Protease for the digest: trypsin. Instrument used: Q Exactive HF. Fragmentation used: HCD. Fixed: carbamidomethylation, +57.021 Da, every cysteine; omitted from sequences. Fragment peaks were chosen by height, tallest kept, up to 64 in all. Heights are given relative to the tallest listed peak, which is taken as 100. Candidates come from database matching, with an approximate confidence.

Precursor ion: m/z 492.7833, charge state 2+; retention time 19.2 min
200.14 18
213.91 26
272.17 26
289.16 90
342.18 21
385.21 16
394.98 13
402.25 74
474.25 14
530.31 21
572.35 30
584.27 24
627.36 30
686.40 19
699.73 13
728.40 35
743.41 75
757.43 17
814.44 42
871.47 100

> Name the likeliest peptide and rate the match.
LGAGNK(+42.01)IGGR, 99%

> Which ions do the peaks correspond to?
289.16 y3, 402.25 y4, 572.35 y5, 686.40 y6, 743.41 y7, 814.44 y8, 871.47 y9, 385.21 y4-NH3, 342.18 internal-GNK(+42.01)

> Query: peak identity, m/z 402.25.
That peak, m/z 402.25, is y4: the last 4 residues (IGGR), charge 1+.

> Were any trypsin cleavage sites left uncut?
Zero missed sites.

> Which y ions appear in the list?
y3, y4, y5, y6, y7, y8 and y9.

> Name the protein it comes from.
Ribosomal RNA small subunit methyltransferase NEP1 (EMG1, Q92979), residues 32 to 41.